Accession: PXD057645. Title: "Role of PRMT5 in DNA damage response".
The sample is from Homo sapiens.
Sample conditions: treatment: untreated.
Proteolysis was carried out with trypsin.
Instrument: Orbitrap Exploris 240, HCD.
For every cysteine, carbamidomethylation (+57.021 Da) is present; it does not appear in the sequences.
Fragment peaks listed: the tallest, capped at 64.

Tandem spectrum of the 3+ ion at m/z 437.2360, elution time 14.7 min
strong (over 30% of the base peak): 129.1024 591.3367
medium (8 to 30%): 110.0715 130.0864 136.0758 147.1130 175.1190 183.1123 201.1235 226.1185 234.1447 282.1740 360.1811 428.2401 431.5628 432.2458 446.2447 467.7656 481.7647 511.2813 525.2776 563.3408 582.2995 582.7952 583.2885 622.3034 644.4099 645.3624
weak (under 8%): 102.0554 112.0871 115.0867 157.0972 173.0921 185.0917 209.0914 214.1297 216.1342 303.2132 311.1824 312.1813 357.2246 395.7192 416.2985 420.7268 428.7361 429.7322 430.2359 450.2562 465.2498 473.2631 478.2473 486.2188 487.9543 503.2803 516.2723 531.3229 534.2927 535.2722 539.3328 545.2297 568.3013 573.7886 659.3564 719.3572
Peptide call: ISRPHPSTAESK
Confidence: fairly high
PTMs: none
Molecular formula: C55H92N18O19
Theoretical neutral mass: 1308.6786 Da
Precursor mass error: +5.8 ppm
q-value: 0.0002
Protein: La-related protein 4 (LARP4, Q71RC2)
Location: 460-471
Organism: Homo sapiens
Order taken from the database: I1-S2, P4-H5, T8-E10
Peak labels: 102.06 imm E | 110.07 imm H | 112.09 imm R-NH3 | 129.10 y1-H2O | 130.09 y1-NH3 | 147.11 y1 | 173.09 y3-H2O++ | 183.11 b2-H2O | 201.12 b2 | 216.13 y2-H2O | 234.14 y2 | 357.22 b3 | 360.18 y7++ | 429.73 b8-H2O++ | 431.56 prec-NH3+++ | 465.25 b9-H2O++ | 486.22 internal PSTAE | 535.27 y5 | 563.34 a5 | 582.30 b11++ | 591.34 b5 | 622.30 y6 | 719.36 y7